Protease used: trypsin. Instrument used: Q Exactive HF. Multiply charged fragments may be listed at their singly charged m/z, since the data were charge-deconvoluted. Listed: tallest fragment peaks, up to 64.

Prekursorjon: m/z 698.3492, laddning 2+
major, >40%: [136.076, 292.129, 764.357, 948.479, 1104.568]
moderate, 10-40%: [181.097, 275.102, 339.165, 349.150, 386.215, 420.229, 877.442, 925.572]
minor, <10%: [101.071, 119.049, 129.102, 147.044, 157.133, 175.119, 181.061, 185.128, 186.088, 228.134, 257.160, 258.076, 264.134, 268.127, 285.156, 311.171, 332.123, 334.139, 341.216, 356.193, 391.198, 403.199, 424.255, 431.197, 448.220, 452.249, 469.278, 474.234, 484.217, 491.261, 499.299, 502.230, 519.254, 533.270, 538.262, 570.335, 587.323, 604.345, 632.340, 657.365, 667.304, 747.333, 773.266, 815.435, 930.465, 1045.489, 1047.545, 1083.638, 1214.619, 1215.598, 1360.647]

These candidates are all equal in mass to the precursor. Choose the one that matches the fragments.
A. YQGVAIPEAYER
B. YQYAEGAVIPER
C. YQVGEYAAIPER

Candidate A: YQGVAIPEAYER. In terms of matched b and y ions, the counts are 13 for A, 3 for B and 6 for C.

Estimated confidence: confident
Peak labels:
101.071 imm(Q)
136.076 imm(Y)
157.133 internal AI-28
175.119 y1
185.128 internal AI
186.088 internal QG
228.134 internal GVA
264.134 a2
275.102 b2-17
285.156 internal QGV
292.129 b2
332.123 b3-17
341.216 internal GVAI
349.150 b3
356.193 internal QGVA
431.197 b4-17
448.220 b4
491.261 a5
502.230 b5-17
519.254 b5
538.262 y4
604.345 a6
632.340 b6
667.304 y5
747.333 y6-17
764.357 y6
877.442 y7
930.465 y8-18
948.479 y8
1047.545 y9
1104.568 y10
1214.619 y11-18
1215.598 y11-17